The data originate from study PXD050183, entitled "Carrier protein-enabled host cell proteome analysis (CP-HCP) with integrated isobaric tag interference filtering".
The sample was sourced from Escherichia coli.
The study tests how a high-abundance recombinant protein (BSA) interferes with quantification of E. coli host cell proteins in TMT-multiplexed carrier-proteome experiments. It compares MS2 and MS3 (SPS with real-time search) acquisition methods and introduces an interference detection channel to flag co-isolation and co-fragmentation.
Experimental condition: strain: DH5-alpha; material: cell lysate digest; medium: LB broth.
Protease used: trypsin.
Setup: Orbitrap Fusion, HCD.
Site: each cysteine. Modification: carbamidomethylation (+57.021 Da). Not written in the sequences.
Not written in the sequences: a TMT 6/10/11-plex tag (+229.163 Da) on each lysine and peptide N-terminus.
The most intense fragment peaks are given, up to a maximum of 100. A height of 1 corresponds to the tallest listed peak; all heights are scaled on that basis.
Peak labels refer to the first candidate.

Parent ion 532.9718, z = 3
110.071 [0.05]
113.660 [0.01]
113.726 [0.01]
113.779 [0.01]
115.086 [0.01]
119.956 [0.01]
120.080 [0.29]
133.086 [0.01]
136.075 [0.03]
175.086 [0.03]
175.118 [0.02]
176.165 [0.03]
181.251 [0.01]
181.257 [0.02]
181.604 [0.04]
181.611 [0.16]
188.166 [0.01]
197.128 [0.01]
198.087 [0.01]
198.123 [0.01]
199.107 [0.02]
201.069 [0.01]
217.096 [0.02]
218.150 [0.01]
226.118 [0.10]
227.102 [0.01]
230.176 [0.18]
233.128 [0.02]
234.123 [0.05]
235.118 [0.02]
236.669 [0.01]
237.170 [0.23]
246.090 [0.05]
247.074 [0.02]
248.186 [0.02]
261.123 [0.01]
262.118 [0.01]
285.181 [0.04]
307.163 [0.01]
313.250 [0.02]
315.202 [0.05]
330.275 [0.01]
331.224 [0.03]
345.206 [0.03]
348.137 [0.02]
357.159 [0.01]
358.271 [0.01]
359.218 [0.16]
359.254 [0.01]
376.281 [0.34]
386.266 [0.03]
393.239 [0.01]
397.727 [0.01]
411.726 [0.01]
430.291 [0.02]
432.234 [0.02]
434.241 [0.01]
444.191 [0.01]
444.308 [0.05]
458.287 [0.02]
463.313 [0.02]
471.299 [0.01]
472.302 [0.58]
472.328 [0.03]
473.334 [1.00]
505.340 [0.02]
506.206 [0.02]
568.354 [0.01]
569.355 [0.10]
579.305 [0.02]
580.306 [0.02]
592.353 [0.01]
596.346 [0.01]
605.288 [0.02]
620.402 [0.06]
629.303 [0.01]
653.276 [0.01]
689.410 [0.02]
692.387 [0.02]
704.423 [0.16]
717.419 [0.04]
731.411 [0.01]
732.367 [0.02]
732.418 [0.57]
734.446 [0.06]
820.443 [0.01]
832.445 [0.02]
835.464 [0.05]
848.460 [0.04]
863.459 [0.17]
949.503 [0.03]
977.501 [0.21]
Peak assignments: {"y(1)+": 376.281, "y(2)+": 473.334, "y(2)++": 237.170, "y(3)+": 620.402, "y(4)+": 734.446, "b(1)+": 359.218, "b(2)+": 472.302, "b(3)+": 569.355, "b(4)+": 732.418, "b(5)+": 863.459, "b(6)+": 977.501, "y(1)-H2O+": 358.271, "y(1)-NH3+": 359.254, "y(4)-NH3+": 717.419, "y(5)-NH3+": 848.460, "a(1)+": 331.224, "a(2)+": 444.308, "a(4)+": 704.423, "a(5)+": 835.464, "immonium F": 120.080, "immonium Y": 136.075}
Best hit: ELPYMNFPK
How sure: secure, 99%
Monoisotopic mass: 1595.8787 Da; Error: +9.3 ppm; Intensity explained: 71%; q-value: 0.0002; Source protein: Phosphoenolpyruvate-protein phosphotransferase (ptsI, P08839); Residues: 341-349; Protein's organism: Escherichia coli; Residues the ladder does not order: none